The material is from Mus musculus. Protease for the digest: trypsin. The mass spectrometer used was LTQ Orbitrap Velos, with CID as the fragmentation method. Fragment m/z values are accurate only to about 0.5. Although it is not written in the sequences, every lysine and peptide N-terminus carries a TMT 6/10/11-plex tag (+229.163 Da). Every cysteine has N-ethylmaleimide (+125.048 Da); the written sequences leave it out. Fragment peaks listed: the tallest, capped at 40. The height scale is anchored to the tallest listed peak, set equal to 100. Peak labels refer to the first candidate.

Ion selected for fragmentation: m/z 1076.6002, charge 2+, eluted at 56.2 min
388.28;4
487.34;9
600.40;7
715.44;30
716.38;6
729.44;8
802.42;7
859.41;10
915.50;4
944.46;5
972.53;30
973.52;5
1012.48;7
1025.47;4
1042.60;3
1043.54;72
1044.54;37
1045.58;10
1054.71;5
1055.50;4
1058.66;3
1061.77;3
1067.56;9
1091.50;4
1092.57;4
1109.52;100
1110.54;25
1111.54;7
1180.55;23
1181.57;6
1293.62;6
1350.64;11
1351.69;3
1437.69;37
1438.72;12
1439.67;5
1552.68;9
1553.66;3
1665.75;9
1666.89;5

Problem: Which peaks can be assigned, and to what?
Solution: 1109.52 (y11); 1043.54 (b9); 1437.69 (y15); 1044.54 (b9 iso1); 715.44 (b5); 972.53 (b8); 1110.54 (y11 iso1); 1180.55 (y12); 1438.72 (y15 iso1); 1350.64 (y14); 859.41 (b7); 487.34 (b3); 1552.68 (y16); 1665.75 (y17); 1067.56 (precursor-18^2); 729.44 (y7); 1012.48 (y10); 600.40 (b4); 802.42 (b6); 716.38 (b5 iso1); 1181.57 (y12 iso1); 1293.62 (y13); 973.52 (b8 iso1); 944.46 (a8); 388.28 (b2); 1091.50 (y11-18); 915.50 (y9); 1025.47 (b9-18); 1553.66 (y16 iso1); 1351.69 (y14 iso1)

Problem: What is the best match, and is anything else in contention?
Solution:
* SAVLDSGLAPPGEAVTSPVR: 0.99